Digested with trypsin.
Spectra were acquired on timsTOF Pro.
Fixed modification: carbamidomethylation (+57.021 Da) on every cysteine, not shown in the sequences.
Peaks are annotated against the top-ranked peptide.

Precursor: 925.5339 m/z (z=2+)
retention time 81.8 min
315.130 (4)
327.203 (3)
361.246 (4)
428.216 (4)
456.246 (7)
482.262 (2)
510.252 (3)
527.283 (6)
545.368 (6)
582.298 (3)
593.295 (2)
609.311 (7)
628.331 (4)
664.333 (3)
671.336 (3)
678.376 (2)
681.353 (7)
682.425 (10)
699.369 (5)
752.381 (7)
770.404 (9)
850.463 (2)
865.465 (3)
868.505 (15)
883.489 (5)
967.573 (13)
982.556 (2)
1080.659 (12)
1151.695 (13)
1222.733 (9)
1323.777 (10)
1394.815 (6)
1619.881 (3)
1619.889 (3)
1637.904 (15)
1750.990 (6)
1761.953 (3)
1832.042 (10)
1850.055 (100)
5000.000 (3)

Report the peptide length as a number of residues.
Its length is 17 residues.

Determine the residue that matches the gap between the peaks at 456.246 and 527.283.
Observed 71.037, residue mass 71.037, matched to alanine (A).

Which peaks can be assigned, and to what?
internal NEA 315.130
b3 327.203
y3 361.246
internal LNEA 428.216
b4 456.246
b5-NH3 510.252
b5 527.283
y5 545.368
b6 628.331
b7-H2O 681.353
y6 682.425
b7 699.369
b8 770.404
y7 868.505
b9 883.489
y8 967.573
b10 982.556
y9 1080.659
y10 1151.695
y11 1222.733
y12 1323.777
y13 1394.815
y15-H2O 1619.889
y15 1637.904
y16 1750.990
parent 1850.055

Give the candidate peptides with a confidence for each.
  VLNEATAALVWHAITLK [secure, 99%]